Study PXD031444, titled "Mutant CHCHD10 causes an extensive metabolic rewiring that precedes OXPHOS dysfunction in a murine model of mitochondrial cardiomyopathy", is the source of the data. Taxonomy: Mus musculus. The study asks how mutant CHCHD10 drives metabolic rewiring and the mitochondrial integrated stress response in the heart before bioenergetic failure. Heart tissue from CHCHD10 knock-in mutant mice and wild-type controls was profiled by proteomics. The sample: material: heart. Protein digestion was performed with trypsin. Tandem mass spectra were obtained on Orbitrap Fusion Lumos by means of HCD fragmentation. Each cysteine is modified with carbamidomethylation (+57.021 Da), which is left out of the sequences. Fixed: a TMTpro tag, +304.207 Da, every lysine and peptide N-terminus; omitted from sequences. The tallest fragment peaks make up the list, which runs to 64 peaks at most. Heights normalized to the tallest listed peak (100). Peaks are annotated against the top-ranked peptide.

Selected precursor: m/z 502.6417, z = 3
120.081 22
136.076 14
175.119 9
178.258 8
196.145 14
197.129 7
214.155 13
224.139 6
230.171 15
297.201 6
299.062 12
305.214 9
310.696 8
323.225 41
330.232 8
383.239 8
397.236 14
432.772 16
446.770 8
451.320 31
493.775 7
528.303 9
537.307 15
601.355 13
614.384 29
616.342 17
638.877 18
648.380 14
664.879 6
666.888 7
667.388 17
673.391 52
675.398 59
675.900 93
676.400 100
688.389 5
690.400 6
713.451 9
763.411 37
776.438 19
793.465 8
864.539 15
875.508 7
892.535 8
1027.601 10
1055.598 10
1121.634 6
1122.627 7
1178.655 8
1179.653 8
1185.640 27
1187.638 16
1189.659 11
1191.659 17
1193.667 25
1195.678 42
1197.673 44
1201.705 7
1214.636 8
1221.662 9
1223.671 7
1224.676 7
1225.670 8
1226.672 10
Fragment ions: 120.081 is F immonium; 136.076 is Y immonium; 305.214 is cleaved tag; 397.236 is b4^2; 446.770 is b5^2; 451.320 is y1; 528.303 is b6^2; 614.384 is y2; 648.380 is b3-17; 713.451 is y3; 776.438 is b4-17; 793.465 is b4; 864.539 is a5; 875.508 is b5-17; 892.535 is b5; 1027.601 is a6; 1055.598 is b6
Match: RGFQVYK
Chance of being right: 95%
Monoisotopic mass: 1504.9011 Da | Precursor error: +1.4 ppm | Share of listed intensity explained: 21% | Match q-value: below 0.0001 | Source protein: Cytochrome c1, heme protein, mitochondrial (Cyc1, Q9D0M3) | Location: 112-118